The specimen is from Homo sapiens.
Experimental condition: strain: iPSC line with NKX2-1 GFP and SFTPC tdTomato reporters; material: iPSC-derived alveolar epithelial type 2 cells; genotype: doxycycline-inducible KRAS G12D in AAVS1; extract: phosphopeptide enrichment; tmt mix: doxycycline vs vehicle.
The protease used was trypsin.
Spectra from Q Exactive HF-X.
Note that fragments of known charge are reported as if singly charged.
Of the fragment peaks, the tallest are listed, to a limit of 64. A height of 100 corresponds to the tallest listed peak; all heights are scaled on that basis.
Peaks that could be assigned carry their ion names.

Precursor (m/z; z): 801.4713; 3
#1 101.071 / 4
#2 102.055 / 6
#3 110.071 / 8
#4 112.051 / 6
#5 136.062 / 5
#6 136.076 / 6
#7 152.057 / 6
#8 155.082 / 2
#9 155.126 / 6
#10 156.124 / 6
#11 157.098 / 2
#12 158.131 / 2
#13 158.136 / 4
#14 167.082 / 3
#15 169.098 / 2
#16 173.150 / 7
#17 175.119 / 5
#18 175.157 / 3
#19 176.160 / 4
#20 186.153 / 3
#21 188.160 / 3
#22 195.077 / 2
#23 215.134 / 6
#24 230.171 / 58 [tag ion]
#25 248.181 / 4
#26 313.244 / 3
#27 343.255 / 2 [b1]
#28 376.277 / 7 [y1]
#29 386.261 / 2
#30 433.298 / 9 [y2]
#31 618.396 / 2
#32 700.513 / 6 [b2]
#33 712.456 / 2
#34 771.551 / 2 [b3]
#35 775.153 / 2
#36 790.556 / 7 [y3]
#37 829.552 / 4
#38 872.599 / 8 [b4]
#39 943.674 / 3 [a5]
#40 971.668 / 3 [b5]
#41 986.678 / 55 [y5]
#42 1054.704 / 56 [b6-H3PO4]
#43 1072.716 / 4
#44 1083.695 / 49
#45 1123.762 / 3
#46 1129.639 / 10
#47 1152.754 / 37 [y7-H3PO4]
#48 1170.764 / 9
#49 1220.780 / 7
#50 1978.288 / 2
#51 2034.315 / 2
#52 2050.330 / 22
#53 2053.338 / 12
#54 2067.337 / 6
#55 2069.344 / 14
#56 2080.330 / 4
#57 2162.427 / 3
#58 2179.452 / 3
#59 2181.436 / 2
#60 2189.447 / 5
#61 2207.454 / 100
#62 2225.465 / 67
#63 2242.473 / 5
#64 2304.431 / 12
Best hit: (+229.16)-LK(+229.16)ATVT(+79.97)PS(+79.97)PVK(+229.16)GK(+229.16)
P(correct): 99%
Competing matches: n/a
Modifications: a TMT 6/10/11-plex tag on the N-terminus, a TMT 6/10/11-plex tag on K2, phosphorylation on T6, phosphorylation on S8, a TMT 6/10/11-plex tag on K11 and a TMT 6/10/11-plex tag on K13; Calculated monoisotopic mass: 2401.3922 Da; Bonds covered: 9 of 12; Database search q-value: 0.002; Species: Homo sapiens; Residues the ladder does not order: T6-S8, P9-V10